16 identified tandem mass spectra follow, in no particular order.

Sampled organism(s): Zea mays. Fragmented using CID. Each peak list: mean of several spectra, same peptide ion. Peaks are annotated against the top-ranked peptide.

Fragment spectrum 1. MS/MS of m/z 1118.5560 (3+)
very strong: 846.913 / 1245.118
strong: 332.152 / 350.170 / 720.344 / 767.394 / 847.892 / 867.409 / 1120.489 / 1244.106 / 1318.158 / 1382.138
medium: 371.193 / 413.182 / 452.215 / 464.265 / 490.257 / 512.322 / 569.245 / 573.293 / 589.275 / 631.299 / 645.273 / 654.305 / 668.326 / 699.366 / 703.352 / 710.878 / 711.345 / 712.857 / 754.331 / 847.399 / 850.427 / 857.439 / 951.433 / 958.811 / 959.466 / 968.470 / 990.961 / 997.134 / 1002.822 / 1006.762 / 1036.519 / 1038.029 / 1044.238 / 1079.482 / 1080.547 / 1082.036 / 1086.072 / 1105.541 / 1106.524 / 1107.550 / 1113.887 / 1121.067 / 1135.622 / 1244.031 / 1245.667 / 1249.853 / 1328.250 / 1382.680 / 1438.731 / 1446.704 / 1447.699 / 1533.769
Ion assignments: y_6 699.366; y_8 +AS 857.439; y_10 +TF 1105.541; y_14++ 711.345; y_17++ +PSS 846.913; y_24++ 1244.106; y_26++ +EF 1382.138; b_3 +YSV 350.170; b_6 +IQE 720.344; b_7 +F 867.409; b_9 +PD 1079.482; b_13 1533.769; b_3-H2O 332.152; b_5-H2O 573.293; IQE internal 371.193
Likeliest peptide: YSVIQEFPDIDLLQPSSSAASTFASSQSHLK (confidence 90%)
Chemical formula: C149H229N37O51 | Calculated monoisotopic mass: 3352.6463 Da

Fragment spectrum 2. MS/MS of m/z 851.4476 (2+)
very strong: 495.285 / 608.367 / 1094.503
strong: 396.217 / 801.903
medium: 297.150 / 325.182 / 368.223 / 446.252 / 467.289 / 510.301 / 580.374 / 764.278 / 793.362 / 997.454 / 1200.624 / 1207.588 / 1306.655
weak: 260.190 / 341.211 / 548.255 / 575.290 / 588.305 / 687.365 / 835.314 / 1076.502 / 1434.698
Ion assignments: y_2 +LK 260.190; y_4 +DA 446.252; y_5 +E 575.290; y_7 +SM 793.362; y_9 +FG 997.454; y_10 +P 1094.503; y_11 +I 1207.588; y_12 +V 1306.655; y_14 +GA 1434.698; y_16++ +PA 801.903; b_4 325.182; b_5 +A 396.217; b_6 +V 495.285; b_7 +I 608.367; y_10-H2O 1076.502; a_5 368.223; a_6 467.289; a_7 580.374; PAGA internal 297.150; GAVI internal 341.211
Likeliest peptide: VPAGAVIPFGSMEDALK (confidence 99%)
Chemical formula: C77H124N18O23S | Calculated monoisotopic mass: 1700.8807 Da

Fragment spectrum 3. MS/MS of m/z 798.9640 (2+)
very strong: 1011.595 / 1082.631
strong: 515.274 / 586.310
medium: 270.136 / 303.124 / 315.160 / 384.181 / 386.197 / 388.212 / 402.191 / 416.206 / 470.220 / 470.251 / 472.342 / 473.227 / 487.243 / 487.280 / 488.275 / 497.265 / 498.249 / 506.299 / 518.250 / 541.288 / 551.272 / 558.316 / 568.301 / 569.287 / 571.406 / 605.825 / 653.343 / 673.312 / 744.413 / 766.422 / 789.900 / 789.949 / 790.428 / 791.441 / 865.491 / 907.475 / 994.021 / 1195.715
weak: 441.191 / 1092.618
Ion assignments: y_4 472.342; y_5 +V 571.406; y_9 1011.595; y_9++ 506.299; y_10 +A 1082.631; y_11 +I 1195.715; b_4 402.191; b_5 +I 515.274; b_6 +A 586.310; b_3-H2O 270.136; b_4-H2O 384.181; b_5-H2O 497.265; b_5-NH3 498.249; b_6-H2O 568.301; b_6-NH3 569.287; a_5 487.280; a_6 558.316; precursor-H2O++ 789.949; precursor-NH3++ 790.428; TSN internal 303.124; SNI internal 315.160; SNIA internal 386.197; TSNI internal 416.206; PDLD internal 441.191; PDLDVL internal 653.343; a_5 13C 488.275
Likeliest peptide: VTSNIAPDLDVLIVK (confidence 90%)
Chemical formula: C72H125N17O23 | Calculated monoisotopic mass: 1595.9134 Da

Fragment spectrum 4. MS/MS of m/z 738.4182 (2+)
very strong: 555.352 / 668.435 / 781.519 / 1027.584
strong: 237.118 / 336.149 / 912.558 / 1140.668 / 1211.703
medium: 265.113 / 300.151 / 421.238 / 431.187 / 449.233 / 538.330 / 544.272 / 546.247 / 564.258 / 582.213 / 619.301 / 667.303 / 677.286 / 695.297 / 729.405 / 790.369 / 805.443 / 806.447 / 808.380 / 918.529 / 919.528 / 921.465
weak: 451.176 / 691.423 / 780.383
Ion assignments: y_5 555.352; y_6 +L 668.435; y_7 +L 781.519; y_8 +M 912.558; y_9 +D 1027.584; y_10 +I 1140.668; y_11 +A 1211.703; b_2 +TY 265.113; b_3 +A 336.149; b_4 +I 449.233; b_5 +D 564.258; b_6 +M 695.297; b_7 +L 808.380; b_8 +L 921.465; y_5-NH3 538.330; b_5-H2O 546.247; b_6-H2O 677.286; b_7-H2O 790.369; a_2 237.118; a_4 421.238; a_6 667.303; a_7 780.383; precursor-H2O++ 729.405; AID internal 300.151; AIDM internal 431.187
Likeliest peptide: TYAIDMLLPALVR (confidence 99%)
Chemical formula: C68H114N16O18S | Calculated monoisotopic mass: 1474.8218 Da

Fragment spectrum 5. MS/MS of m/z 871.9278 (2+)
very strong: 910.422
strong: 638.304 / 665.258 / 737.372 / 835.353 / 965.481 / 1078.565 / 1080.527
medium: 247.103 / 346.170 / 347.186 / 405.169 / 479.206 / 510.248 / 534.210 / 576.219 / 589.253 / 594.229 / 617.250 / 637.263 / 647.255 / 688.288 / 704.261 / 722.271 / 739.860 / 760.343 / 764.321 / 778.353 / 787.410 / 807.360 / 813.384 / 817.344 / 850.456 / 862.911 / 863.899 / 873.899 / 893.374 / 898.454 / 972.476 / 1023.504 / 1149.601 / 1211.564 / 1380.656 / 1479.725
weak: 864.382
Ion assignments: y_3 +AEK 347.186; y_4 +Y 510.248; y_5 +Q 638.304; y_6 +V 737.372; y_7 +I 850.456; y_8 +D 965.481; y_9 +L 1078.565; y_10 +A 1149.601; y_13++ +VDD 739.860; b_4 479.206; b_5 +D 594.229; b_6 +A 665.258; b_7 +L 778.353; b_8 +D 893.374; b_2-H2O 247.103; b_3-H2O 346.170; b_5-H2O 576.219; b_6-H2O 647.255; b_7-H2O 760.343; a_6 637.263; precursor-H2O++ 862.911
Likeliest peptide: YTVDDALDIVQYAEK (confidence 99%)
Chemical formula: C78H119N17O28 | Calculated monoisotopic mass: 1741.8410 Da

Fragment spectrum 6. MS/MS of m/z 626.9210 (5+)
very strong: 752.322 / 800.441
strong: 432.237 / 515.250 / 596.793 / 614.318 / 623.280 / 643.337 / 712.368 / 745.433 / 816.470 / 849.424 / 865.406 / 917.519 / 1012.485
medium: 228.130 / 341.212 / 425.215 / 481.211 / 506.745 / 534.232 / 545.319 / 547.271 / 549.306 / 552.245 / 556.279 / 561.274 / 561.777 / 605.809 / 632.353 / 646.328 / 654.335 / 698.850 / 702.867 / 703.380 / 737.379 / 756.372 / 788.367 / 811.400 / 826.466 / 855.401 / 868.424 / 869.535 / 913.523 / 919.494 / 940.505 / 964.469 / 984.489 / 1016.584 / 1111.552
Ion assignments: y_4 549.306; y_5 +Y 712.368; y_6 +H 849.424; y_6++ 425.215; y_7 +Y 1012.485; y_7++ 506.745; y_8 +V 1111.552; y_8++ 556.279; y_9++ +V 605.809; y_10++ +W 698.850; b_8 788.367; b_10 +PV 984.489; b_11++ +H 561.274; b_12++ +A 596.793; b_13++ +V 646.328; b_14++ +L 702.867; y_13-NH3++ 855.401; b_15-H2O++ 737.379; b_11++ 13C 561.777; b_14++ 13C 703.380
Likeliest peptide: VTHHGAQGPVHAVLSENWVVYHYFNLR (confidence 99%)
Chemical formula: C145H208N42O37 | Calculated monoisotopic mass: 3129.5686 Da

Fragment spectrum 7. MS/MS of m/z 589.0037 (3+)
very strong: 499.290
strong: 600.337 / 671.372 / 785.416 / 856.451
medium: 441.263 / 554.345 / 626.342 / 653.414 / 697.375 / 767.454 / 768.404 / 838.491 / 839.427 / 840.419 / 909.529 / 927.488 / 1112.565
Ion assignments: y_5 499.290; y_6 +T 600.337; y_7 +A 671.372; y_8 +N 785.416; y_9 +A 856.451; y_10 +A 927.488; y_12 +NA 1112.565; b_4 441.263; b_5 +I 554.345; b_6 +V 653.414; b_7 +N 767.454; b_8 +A 838.491; b_9 +A 909.529; y_9-NH3 839.427; y_9-NH3 13C 840.419
Likeliest peptide: VLLDIVNAAANATPGLGR (confidence 99%)
Chemical formula: C77H133N23O24 | Calculated monoisotopic mass: 1763.9894 Da

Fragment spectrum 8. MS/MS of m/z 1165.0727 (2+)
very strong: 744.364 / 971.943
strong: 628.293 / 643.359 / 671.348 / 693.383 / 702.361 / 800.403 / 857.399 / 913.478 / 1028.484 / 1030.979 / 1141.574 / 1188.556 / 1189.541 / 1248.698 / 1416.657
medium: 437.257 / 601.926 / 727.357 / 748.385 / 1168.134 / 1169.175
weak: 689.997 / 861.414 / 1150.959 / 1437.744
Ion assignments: y_7 744.364; y_11 1188.556; y_13 +DL 1416.657; b_6 671.348; b_7 +E 800.403; b_8 +L 913.478; b_9 +D 1028.484; b_10 +L 1141.574; y_7-NH3 727.357; a_6 643.359; y_11 13C 1189.541
Likeliest peptide: VFSSHLELDLSEVEPC[+57.0215]VSGPK (confidence 90%)
Chemical formula: C102H161N25O35S | Calculated monoisotopic mass: 2328.1308 Da

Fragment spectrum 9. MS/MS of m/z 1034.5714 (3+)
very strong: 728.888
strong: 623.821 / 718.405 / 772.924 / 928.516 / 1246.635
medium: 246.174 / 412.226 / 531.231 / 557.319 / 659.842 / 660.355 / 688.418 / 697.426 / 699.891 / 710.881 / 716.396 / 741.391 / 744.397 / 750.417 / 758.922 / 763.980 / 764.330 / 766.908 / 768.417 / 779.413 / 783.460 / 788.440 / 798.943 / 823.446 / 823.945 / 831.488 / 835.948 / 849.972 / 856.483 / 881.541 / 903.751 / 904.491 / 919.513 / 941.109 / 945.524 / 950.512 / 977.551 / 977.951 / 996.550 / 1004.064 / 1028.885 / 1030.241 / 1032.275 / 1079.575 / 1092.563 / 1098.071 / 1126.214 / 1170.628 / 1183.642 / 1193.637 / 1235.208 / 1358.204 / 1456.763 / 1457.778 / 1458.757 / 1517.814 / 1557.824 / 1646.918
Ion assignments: y_2 +VK 246.174; y_6 718.405; y_7 +I 831.488; y_8 +N 945.524; y_9 +M[+15.9949] 1092.563; y_11 +PG 1246.635; y_11++ 623.821; y_13 +PL 1456.763; y_13++ 728.888; y_14 +T 1557.824; y_14++ 779.413; y_15++ +L 835.948; b_8 856.483; b_12++ 659.842; b_13++ +I 716.396; b_14++ +L 772.924; b_15++ +T 823.446; b_17++ +PL 928.516; b_17-H2O++ 919.513; b_19-H2O++ 996.550; b_22-H2O++ 1183.642; precursor-NH3+++ 1028.885; b_12++ 13C 660.355; b_15++ 13C 823.945
Likeliest peptide: VFKPDGVILFSDILTPLPGM[+15.9949]NIPFDIVK (confidence 90%)
Chemical formula: C148H233N31O39S | Calculated monoisotopic mass: 3100.6923 Da | Protein: Uroporphyrinogen decarboxylase, chloroplastic (LES22, O81220) | Position in protein: 112-139

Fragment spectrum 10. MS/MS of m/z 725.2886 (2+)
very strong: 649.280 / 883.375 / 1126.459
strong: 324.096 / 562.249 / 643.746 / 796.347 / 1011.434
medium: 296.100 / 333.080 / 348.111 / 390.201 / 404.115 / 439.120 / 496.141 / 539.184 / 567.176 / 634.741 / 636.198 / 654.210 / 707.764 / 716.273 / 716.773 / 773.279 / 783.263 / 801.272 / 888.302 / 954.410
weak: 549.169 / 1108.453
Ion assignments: y_3 +SQR 390.201; y_5 +GD 562.249; y_6 +S 649.280; y_7 +F 796.347; y_8 +S 883.375; y_9 +A 954.410; y_10 +G 1011.434; y_11 +D 1126.459; y_12++ +C[+57.0215] 643.746; b_2 +YC[+57.0215] 324.096; b_3 +D 439.120; b_4 +G 496.141; b_5 +A 567.176; b_6 +S 654.210; b_7 +F 801.272; b_8 +S 888.302; y_11-H2O 1108.453; y_12-H2O++ 634.741; b_5-H2O 549.169; b_6-H2O 636.198; b_7-H2O 783.263; a_2 296.100; a_5 539.184; a_7 773.279; precursor-H2O++ 716.273; precursor-NH3++ 716.773; C[+57.0215]DG internal 333.080; C[+57.0215]DGA internal 404.115
Likeliest peptide: YC[+57.0215]DGASFSGDSQR (confidence 99%)
Chemical formula: C58H84N18O24S | Calculated monoisotopic mass: 1448.5627 Da

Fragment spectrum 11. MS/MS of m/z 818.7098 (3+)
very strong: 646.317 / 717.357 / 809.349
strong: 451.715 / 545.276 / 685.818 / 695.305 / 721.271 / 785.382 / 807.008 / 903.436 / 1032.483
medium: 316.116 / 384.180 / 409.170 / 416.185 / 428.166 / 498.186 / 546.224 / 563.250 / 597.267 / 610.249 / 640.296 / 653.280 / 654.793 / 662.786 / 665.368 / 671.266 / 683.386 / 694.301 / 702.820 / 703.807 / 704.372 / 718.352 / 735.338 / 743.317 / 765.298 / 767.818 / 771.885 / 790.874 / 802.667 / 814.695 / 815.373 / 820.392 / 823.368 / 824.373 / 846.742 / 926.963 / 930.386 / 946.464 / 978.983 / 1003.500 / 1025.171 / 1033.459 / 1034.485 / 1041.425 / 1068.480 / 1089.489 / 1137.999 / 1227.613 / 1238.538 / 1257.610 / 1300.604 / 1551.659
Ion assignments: y_4 545.276; y_5 +T 646.317; y_6 +A 717.357; y_7 +W 903.436; y_8 +E 1032.483; y_14++ 823.368; b_5 695.305; b_6 +N 809.349; b_13 1551.659; PDSQ internal 428.166; y_6 13C 718.352
Likeliest peptide: WVDFFNPDSQSVEWATPWSR (confidence 90%)
Chemical formula: C115H152N28O33 | Calculated monoisotopic mass: 2453.1077 Da

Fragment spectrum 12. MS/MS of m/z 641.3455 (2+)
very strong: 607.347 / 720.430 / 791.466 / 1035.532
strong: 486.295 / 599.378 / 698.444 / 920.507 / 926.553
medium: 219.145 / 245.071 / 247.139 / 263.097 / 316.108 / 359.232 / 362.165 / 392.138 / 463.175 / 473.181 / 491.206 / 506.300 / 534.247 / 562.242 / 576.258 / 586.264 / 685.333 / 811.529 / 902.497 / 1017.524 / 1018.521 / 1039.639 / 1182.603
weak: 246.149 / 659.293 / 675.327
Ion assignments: y_2 +AR 246.149; y_3 +L 359.232; y_4 +F 506.300; y_5 +T 607.347; y_6 +L 720.430; y_7 +A 791.466; y_8 +E 920.507; y_9 +D 1035.532; y_10 +F 1182.603; b_2 +VF 247.139; b_3 +D 362.165; b_4 +E 491.206; b_5 +A 562.242; b_6 +L 675.327; y_8-H2O 902.497; y_9-H2O 1017.524; b_9-H2O 1018.521; a_2 219.145; a_5 534.247; DE internal 245.071; FD internal 263.097; DEA internal 316.108; FDE internal 392.138; FDEA internal 463.175
Likeliest peptide: VFDEALTFLAR (confidence 99%)
Chemical formula: C60H92N14O17 | Calculated monoisotopic mass: 1280.6765 Da

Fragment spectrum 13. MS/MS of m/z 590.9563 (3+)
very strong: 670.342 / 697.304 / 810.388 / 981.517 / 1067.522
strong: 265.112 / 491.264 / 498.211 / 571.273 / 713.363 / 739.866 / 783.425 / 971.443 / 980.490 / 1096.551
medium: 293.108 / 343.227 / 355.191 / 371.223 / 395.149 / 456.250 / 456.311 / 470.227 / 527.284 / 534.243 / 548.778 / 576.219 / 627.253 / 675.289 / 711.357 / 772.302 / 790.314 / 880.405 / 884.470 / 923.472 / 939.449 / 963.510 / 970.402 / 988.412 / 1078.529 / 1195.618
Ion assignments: y_4 470.227; y_5 +T 571.273; y_6 +V 670.342; y_7 +I 783.425; y_8 +T 884.470; y_9 +P 981.517; y_9++ 491.264; y_10 +D 1096.551; y_10++ 548.778; y_11 +V 1195.618; y_13++ +PE 711.357; y_14++ +G 739.866; b_2 +YE 293.108; b_5 +GPE 576.219; b_6 +V 675.289; b_7 +D 790.314; b_9 +PT 988.412; y_9-H2O 963.510; y_10-H2O 1078.529; b_7-H2O 772.302; b_9-H2O 970.402; a_2 265.112
Likeliest peptide: YEGPEVDPTIVTHDAK (confidence 99%)
Chemical formula: C78H119N19O28 | Calculated monoisotopic mass: 1769.8472 Da

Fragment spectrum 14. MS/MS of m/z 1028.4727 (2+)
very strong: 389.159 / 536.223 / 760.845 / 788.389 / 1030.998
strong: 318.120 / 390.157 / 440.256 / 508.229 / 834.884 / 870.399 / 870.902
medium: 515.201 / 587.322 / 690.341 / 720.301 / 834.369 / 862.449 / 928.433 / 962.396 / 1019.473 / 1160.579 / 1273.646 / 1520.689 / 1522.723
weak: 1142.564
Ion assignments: y_4 440.256; y_5 +F 587.322; y_8 +GFA 862.449; y_16 1520.689; y_16++ 760.845; y_17++ +F 834.369; b_2 +WM 318.120; b_3 +A 389.159; b_4 +F 536.223; b_6 +PS 720.301; y_7-NH3 788.389; a_4 508.229; precursor-H2O++ 1019.473; PSGSDA internal 515.201; y_17++ 13C 834.884
Likeliest peptide: WMAFPSGSDAGSGFAFPAPR (confidence 90%)
Chemical formula: C95H130N24O26S | Calculated monoisotopic mass: 2054.9309 Da

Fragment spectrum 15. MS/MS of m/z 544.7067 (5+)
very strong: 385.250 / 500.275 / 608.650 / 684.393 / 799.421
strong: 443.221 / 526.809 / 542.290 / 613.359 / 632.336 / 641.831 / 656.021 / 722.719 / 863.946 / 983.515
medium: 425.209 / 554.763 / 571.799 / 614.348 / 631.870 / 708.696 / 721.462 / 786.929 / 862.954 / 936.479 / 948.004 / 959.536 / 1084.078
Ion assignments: y_3 +LPR 385.250; y_4 +D 500.275; y_5 +I 613.359; y_6 +A 684.393; y_7 +D 799.421; y_8 +H 936.479; y_10++ +GD 554.763; y_15++ 862.954; y_16+++ +V 608.650; y_17++ +A 948.004; y_17+++ 632.336; y_18++ +A 983.515; y_18+++ 656.021; y_20+++ +TV 722.719; PPFT internal 443.221; PPFTV internal 542.290
Likeliest peptide: VLPPFTVAAVLRPIHGDHDAIDLPR (confidence 99%)
Chemical formula: C125H199N35O33 | Calculated monoisotopic mass: 2718.4970 Da

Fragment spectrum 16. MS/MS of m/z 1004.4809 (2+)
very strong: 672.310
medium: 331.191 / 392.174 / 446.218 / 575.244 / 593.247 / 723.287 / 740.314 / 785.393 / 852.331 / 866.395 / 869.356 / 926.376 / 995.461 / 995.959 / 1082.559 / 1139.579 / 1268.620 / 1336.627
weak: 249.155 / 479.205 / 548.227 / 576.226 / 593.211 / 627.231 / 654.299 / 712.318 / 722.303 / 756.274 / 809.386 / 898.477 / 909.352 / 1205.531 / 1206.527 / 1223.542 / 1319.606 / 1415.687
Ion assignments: y_3 +PSK 331.191; y_4 +D 446.218; y_6 +PE 672.310; y_7 +L 785.393; y_8 +L 898.477; y_10 +PS 1082.559; y_11 +G 1139.579; y_12 +E 1268.620; y_13 +F 1415.687; y_16++ +DSN 866.395; b_3 +YID 392.174; b_4 +S 479.205; b_5 +N 593.247; b_6 +F 740.314; b_7 +E 869.356; b_8 +G 926.376; b_11 +PSL 1223.542; b_12 +L 1336.627; y_6-H2O 654.299; b_5-H2O 575.244; b_5-NH3 576.226; b_6-H2O 722.303; b_6-NH3 723.287; b_7-NH3 852.331; b_8-NH3 909.352; b_11-H2O 1205.531; b_12-NH3 1319.606; a_2 249.155; a_6 712.318; precursor-H2O++ 995.461; precursor-NH3++ 995.959; b_11-H2O 13C 1206.527
Likeliest peptide: YIDSNFEGPSLLPEDPSK (confidence 99%)
Chemical formula: C90H134N20O32 | Calculated monoisotopic mass: 2006.9473 Da